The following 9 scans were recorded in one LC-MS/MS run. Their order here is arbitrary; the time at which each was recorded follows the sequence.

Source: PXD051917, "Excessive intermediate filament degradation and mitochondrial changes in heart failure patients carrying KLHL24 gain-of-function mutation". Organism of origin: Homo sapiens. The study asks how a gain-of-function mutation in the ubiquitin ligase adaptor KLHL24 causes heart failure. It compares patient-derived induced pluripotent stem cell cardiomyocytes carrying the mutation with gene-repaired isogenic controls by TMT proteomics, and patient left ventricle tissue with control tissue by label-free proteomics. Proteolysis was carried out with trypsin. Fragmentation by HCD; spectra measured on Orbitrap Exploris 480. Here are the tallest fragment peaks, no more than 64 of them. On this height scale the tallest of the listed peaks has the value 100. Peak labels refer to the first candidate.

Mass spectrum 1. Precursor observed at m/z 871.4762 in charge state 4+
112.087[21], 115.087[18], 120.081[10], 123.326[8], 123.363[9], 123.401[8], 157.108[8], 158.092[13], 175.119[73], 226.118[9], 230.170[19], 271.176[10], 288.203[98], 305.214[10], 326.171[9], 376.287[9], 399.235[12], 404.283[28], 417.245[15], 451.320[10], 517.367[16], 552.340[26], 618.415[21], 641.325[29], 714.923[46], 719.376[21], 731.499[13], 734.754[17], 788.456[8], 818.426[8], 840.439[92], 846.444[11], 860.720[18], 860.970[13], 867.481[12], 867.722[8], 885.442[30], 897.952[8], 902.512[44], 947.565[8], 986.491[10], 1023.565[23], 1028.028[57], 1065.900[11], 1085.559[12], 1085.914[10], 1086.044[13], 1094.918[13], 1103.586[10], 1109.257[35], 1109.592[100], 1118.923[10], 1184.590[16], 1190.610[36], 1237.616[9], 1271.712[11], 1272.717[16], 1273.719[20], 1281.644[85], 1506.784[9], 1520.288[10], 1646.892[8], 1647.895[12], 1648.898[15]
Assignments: 175.119 y1 | 288.203 y2 | 417.245 y3 | 885.442 y7 | 986.491 y8 | 1184.590 y10 | 1281.644 y11 | 641.325 y11^2 | 719.376 y12^2 | 840.439 y14^2 | 897.952 y15^2 | 1028.028 y17^2 | 1190.610 y20^2 | 404.283 b1 | 517.367 b2 | 618.415 b3 | 731.499 b4 | 947.565 b6 | 552.340 b7^2 | 714.923 b10^2 | 788.456 b11^2 | 902.512 b13^2 | 734.754 b16^3 | 1065.900 b25^3 | 1103.586 b26^3 | 157.108 y1-H2O | 158.092 y1-NH3 | 271.176 y2-NH3 | 399.235 y3-H2O | 376.287 a1 | 226.118 PQ internal | 326.171 PLD internal | 112.087 imm R-NH3 | 120.081 imm F | 305.214 cleaved tag
Call: [TMTpro]-VLTLSERPLDFLDLERPPTTPQNEEIR 99%
Recorded at 123.6 min

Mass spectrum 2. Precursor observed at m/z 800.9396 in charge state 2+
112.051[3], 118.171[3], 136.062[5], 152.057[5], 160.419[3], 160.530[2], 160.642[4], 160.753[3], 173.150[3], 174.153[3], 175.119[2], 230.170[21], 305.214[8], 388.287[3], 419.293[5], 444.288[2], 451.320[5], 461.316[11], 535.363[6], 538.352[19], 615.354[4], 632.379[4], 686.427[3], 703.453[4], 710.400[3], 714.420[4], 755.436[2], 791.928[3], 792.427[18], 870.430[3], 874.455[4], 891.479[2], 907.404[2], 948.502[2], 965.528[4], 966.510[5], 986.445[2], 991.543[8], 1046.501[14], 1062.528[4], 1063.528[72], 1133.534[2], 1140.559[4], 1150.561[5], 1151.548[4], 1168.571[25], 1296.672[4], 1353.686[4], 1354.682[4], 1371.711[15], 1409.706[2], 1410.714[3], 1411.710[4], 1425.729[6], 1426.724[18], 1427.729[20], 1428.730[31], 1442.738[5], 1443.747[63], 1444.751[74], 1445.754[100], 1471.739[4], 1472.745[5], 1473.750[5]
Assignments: 451.320 y1 | 538.352 y2 | 710.400 y4 | 870.430 y5 | 1140.559 y8 | 461.316 b1 | 632.379 b3 | 891.479 b5 | 948.502 b6 | 1063.528 b7 | 1150.561 b8 | 615.354 b3-NH3 | 714.420 b4-NH3 | 874.455 b5-NH3 | 1046.501 b7-NH3 | 1133.534 b8-NH3 | 791.928 parent-H2O^2 | 792.427 parent-NH3^2 | 305.214 cleaved tag
Call: [TMTpro]-RGNVC[Carbamidomethyl]GDSK[TMTpro] 99%
Recorded at 45.4 min

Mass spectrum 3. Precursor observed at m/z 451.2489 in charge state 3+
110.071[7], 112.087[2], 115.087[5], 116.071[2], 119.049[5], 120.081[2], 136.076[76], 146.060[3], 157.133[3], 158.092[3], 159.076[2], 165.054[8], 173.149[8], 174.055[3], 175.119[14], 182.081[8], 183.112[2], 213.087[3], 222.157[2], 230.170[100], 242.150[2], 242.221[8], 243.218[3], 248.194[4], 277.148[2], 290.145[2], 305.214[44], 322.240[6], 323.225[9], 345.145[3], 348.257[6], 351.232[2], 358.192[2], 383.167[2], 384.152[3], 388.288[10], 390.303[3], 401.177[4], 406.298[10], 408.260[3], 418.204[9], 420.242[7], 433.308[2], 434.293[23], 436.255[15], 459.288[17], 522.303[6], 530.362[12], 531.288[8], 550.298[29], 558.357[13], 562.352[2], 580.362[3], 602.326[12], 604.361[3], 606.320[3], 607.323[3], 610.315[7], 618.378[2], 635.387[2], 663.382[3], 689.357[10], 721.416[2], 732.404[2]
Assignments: 175.119 y1 | 290.145 y2 | 418.204 y3 | 531.288 y4 | 602.326 y5 | 689.357 y6 | 436.255 b1 | 550.298 b2 | 663.382 b3 | 158.092 y1-NH3 | 401.177 y3-NH3 | 732.404 b4-H2O | 408.260 a1 | 522.303 a2 | 635.387 a3 | 112.087 imm R-NH3 | 305.214 cleaved tag
Call: [TMTpro]-MNLSAIQDR 99%
Recorded at 82.2 min

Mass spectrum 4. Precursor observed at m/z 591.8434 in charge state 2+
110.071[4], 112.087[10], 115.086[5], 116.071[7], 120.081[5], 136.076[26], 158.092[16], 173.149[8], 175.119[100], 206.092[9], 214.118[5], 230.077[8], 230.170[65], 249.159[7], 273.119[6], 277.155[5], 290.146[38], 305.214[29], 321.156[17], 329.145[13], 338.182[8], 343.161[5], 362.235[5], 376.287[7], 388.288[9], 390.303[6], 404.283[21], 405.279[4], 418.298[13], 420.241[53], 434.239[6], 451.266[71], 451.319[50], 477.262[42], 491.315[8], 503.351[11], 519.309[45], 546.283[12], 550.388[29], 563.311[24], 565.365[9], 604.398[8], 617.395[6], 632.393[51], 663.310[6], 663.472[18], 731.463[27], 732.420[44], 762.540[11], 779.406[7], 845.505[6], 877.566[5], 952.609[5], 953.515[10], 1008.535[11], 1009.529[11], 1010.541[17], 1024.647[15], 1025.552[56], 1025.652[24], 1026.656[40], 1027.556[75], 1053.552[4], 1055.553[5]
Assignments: 175.119 y1 | 338.182 y2 | 451.266 y3 | 779.406 y6 | 404.283 b1 | 503.351 b2 | 617.395 b3 | 732.420 b4 | 845.505 b5 | 158.092 y1-NH3 | 321.156 y2-NH3 | 434.239 y3-NH3 | 663.310 y5-NH3 | 376.287 a1 | 329.145 VND internal | 343.161 NDL internal | 112.087 imm R-NH3 | 136.076 imm Y | 305.214 cleaved tag
Call: [TMTpro]-VVNDLYR 99%
Recorded at 78.5 min

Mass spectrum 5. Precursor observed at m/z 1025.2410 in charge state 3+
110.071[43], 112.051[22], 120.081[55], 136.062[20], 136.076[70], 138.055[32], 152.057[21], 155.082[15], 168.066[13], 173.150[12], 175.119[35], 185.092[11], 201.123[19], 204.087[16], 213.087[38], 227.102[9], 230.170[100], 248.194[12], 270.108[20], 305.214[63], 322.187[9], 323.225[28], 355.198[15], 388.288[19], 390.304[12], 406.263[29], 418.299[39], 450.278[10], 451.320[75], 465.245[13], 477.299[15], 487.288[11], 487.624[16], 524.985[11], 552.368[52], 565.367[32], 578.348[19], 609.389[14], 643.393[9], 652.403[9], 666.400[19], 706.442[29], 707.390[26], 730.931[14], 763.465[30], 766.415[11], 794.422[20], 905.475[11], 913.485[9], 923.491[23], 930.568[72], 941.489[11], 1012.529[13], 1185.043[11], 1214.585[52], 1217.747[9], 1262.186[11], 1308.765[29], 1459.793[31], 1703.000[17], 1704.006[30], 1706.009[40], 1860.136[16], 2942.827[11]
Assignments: 451.320 y1 | 552.368 y2 | 1217.747 y9 | 1860.136 y14 | 930.568 y14^2 | 406.263 b1 | 477.299 b2 | 578.348 b3 | 707.390 b4 | 794.422 b5 | 941.489 b6 | 1012.529 b7 | 1214.585 b9 | 487.288 PILY internal | 643.393 PILYR internal | 120.081 imm F | 136.076 imm Y | 305.214 cleaved tag
Call: [TMTpro]-TATESFASDPILYRPVAVALDTK[TMTpro] 99%
Recorded at 120.1 min

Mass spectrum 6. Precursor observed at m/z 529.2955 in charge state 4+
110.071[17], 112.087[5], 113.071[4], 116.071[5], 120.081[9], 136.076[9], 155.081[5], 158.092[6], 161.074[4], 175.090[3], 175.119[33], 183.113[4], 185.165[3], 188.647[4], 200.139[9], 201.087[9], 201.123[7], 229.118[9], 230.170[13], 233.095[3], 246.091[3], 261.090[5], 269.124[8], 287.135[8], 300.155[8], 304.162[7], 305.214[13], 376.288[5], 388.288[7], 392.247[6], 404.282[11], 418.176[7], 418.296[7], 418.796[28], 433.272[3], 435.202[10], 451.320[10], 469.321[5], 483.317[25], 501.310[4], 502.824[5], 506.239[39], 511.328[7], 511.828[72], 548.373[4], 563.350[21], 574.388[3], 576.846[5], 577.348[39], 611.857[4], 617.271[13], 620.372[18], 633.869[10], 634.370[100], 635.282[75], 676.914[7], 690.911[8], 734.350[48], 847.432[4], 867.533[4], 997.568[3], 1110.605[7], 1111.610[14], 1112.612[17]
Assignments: 175.119 y1 | 304.162 y2 | 435.202 y3 | 506.239 y4 | 635.282 y5 | 734.350 y6 | 847.432 y7 | 404.282 b1 | 418.796 b2^2 | 483.317 b3^2 | 511.828 b4^2 | 577.348 b5^2 | 634.370 b6^2 | 690.911 b7^2 | 158.092 y1-NH3 | 287.135 y2-NH3 | 418.176 y3-NH3 | 617.271 y5-H2O | 502.824 b4-H2O^2 | 376.288 a1 | 201.087 EA internal | 201.123 VE-CO internal | 229.118 VE internal | 233.095 ME-CO internal | 246.091 MN internal | 261.090 ME internal | 300.155 VEA internal | 112.087 imm R-NH3 | 305.214 cleaved tag
Call: [TMTpro]-VK[TMTpro]EGMNIVEAMER 99%
Recorded at 101.6 min

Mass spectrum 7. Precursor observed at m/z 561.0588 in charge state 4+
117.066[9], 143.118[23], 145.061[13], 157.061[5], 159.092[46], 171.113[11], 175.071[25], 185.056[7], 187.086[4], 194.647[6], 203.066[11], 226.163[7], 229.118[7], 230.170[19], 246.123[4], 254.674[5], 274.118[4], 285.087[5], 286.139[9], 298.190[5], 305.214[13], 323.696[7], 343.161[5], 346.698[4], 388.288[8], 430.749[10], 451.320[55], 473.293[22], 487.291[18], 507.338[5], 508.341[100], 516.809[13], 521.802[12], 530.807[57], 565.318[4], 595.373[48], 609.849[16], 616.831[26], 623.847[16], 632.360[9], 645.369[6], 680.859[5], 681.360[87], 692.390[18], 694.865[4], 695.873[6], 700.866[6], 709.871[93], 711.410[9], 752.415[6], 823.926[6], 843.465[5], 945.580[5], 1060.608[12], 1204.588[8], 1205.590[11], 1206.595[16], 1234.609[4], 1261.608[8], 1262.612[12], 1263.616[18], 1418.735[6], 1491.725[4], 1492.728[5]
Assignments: 451.320 y1 | 226.163 y1^2 | 508.341 y2 | 254.674 y2^2 | 595.373 y3 | 298.190 y3^2 | 430.749 b5^2 | 487.291 b6^2 | 1060.608 b7 | 530.807 b7^2 | 623.847 b8^2 | 681.360 b9^2 | 1418.735 b10 | 709.871 b10^2 | 823.926 b12^2 | 692.390 y4-H2O | 346.698 y4-H2O^2 | 843.465 b5-NH3 | 521.802 b7-H2O^2 | 700.866 b10-H2O^2 | 117.066 SG-CO internal | 143.118 GL-CO internal | 145.061 SG internal | 171.113 GL internal | 175.071 DS-CO internal | 185.056 DS-H2O internal | 203.066 DS internal | 229.118 LD internal | 246.123 SW-CO internal | 274.118 SW internal | 286.139 PTS internal | 159.092 imm W | 305.214 cleaved tag
Call: [TMTpro]-NRPTSISWDGLDSGK[TMTpro] 99%
Recorded at 87.7 min

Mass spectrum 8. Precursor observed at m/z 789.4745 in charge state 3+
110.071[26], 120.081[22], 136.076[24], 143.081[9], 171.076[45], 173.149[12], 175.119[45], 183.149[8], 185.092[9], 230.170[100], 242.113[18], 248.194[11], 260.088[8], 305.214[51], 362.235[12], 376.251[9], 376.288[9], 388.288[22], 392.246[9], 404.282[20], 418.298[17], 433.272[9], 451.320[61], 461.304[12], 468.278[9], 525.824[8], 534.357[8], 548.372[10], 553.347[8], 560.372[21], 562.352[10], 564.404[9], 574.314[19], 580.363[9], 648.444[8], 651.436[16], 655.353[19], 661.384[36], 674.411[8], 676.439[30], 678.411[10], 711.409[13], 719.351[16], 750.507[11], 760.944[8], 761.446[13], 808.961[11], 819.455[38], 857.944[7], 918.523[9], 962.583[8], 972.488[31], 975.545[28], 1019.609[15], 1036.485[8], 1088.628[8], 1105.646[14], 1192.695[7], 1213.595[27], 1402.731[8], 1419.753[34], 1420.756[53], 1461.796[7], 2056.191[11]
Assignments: 451.320 y1 | 564.404 y2 | 651.436 y3 | 750.507 y4 | 433.272 y5^2 | 962.583 y6 | 1019.609 y7 | 362.235 b1 | 574.314 b3 | 553.347 b5^2 | 674.411 b7^2 | 808.961 b10^2 | 305.214 cleaved tag
Call: [TMTpro]-GPDVK[TMTpro]LEGPDVSLK[TMTpro] 99%
Recorded at 95.7 min

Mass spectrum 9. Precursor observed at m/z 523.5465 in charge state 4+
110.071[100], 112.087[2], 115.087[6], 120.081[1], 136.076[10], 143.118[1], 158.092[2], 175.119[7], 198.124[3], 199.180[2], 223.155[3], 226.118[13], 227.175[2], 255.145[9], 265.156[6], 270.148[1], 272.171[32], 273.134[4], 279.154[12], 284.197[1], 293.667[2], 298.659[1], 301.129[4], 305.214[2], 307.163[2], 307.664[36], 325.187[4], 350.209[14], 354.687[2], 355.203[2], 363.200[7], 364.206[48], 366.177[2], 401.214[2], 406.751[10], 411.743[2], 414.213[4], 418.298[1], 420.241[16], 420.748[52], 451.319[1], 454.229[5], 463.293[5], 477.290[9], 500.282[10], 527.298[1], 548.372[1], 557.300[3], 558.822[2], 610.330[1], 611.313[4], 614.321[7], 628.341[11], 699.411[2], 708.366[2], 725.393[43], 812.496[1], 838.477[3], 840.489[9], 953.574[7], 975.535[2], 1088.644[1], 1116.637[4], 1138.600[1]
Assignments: 175.119 y1 | 272.171 y2 | 401.214 y3 | 500.282 y4 | 628.341 y5 | 725.393 y6 | 363.200 y6^2 | 838.477 y7 | 975.535 y8 | 1138.600 y9 | 420.241 b1 | 557.300 b2 | 279.154 b2^2 | 614.321 b3 | 307.664 b3^2 | 364.206 b4^2 | 840.489 b5 | 420.748 b5^2 | 953.574 b6 | 477.290 b6^2 | 1116.637 b7 | 558.822 b7^2 | 158.092 y1-NH3 | 255.145 y2-NH3 | 610.330 y5-H2O | 611.313 y5-NH3 | 708.366 y6-NH3 | 354.687 y6-NH3^2 | 270.148 b2-H2O^2 | 298.659 b3-H2O^2 | 355.203 b4-H2O^2 | 411.743 b5-H2O^2 | 812.496 a5 | 1088.644 a7 | 198.124 PQ-CO internal | 199.180 LL-CO internal | 226.118 PQ internal | 227.175 LL internal | 273.134 YH-CO internal | 284.197 GLL internal | 301.129 YH internal | 325.187 PQV internal | 414.213 IYH internal | 454.229 PQVE internal | 527.298 LIYH internal | 110.071 imm H | 112.087 imm R-NH3 | 136.076 imm Y | 305.214 cleaved tag
Call: [TMTpro]-DHGLLIYHIPQVEPR 99%
Recorded at 93.7 min